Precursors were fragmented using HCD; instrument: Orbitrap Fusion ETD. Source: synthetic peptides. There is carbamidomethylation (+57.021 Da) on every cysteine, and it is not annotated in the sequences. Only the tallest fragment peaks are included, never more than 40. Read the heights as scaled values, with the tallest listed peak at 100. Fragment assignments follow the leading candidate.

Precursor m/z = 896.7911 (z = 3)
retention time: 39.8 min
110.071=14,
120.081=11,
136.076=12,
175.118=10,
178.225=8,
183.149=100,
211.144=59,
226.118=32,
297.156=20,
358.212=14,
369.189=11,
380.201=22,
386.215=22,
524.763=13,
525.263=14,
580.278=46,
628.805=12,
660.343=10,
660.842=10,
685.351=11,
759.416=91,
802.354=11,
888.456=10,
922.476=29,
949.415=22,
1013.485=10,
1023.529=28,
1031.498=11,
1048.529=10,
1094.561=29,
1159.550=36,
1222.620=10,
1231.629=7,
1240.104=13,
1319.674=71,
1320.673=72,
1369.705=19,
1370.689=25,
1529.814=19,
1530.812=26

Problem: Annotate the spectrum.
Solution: y1 at 175.118 | y3 at 386.215 | y6 at 759.416 | y7 at 922.476 | y8 at 1023.529 | y9 at 1094.561 | y10 at 1222.620 | y11 at 1319.674 | y11(2+) at 660.343 | y13 at 1529.814 | b2 at 211.144 | b3 at 358.212 | b9 at 1031.498 | b10 at 1159.550 | b10(2+) at 580.278 | b11(2+) at 628.805 | b12 at 1369.705 | b12(2+) at 685.351 | y3-NH3 at 369.189 | b9-H2O at 1013.485 | a2 at 183.149 | internal QP at 226.118 | internal PQA at 297.156 | imm. H at 110.071 | imm. F at 120.081 | imm. Y at 136.076 | y11(2+) iso1 at 660.842 | y11 iso1 at 1320.673 | b12 iso1 at 1370.689 | y13 iso1 at 1530.812

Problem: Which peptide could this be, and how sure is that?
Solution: PIFSQYASHQPLPQATYPYLPNR, probability 0.99

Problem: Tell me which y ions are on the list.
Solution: y1, y3, y6, y7, y8, y9, y10, y11 and y13.

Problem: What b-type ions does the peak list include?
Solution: b2, b3, b9, b10, b11 and b12.

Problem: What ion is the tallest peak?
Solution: m/z 183.149 corresponds to a2, i.e. the first 2 residues (PI), charge 1+, minus CO.